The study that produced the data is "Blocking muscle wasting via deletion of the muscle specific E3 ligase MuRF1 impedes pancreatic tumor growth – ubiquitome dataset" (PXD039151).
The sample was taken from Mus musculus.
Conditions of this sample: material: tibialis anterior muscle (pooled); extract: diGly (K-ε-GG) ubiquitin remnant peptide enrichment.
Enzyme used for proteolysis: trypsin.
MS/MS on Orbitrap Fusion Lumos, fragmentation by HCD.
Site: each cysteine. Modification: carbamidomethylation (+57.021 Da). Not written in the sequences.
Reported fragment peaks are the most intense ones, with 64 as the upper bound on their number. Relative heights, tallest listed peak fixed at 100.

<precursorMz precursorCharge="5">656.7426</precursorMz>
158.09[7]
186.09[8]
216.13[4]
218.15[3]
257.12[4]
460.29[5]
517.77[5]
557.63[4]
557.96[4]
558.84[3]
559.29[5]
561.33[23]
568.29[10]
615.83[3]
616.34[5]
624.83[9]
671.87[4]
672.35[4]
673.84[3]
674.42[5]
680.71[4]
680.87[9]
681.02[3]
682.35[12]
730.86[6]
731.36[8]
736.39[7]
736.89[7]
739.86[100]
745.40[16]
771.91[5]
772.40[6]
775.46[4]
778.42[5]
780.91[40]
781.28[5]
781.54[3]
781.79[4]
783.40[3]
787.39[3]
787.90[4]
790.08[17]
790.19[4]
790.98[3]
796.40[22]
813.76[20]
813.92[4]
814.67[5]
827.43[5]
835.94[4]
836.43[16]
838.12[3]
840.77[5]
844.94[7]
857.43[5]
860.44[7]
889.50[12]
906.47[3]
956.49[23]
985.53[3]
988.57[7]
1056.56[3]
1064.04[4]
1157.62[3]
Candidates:
  KALQEAHQQTLDDLQAEEDKVNTLTK[GG]AK - 60%
  KALQEAHQQTLDDLQAEEDKVNTLTKAK[GG] - 35%
Explained peaks, assuming the first:
739.86: b(13)(2+)
780.91: y(13)(2+)
561.33: y(4)
796.40: b(14)(2+)
836.43: y(14)-NH3(2+)
745.40: y(12)(2+)
682.35: b(12)(2+)
889.50: y(7)
568.29: b(10)(2+)
680.87: y(11)(2+)
624.83: b(11)(2+)
731.36: b(13)-H2O(2+) iso1
988.57: y(8)
736.89: y(12)-H2O(2+) iso1
736.39: y(12)-H2O(2+)
860.44: b(15)(2+)
844.94: y(14)(2+)
730.86: b(13)-H2O(2+)
772.40: y(13)-NH3(2+)
559.29: b(10)-H2O(2+)
460.29: y(3)
778.42: b(7)
674.42: y(5)
771.91: y(13)-H2O(2+)
517.77: b(9)(2+)
671.87: y(11)-H2O(2+)
775.46: y(6)
835.94: y(14)-H2O(2+)
1064.04: y(18)-H2O(2+)
257.12: QQ internal
787.90: b(14)-H2O(2+) iso1
906.47: b(8)
218.15: y(2)
787.39: b(14)-H2O(2+)
558.84: y(9)(2+)
673.84: b(12)-NH3(2+)
615.83: b(11)-H2O(2+)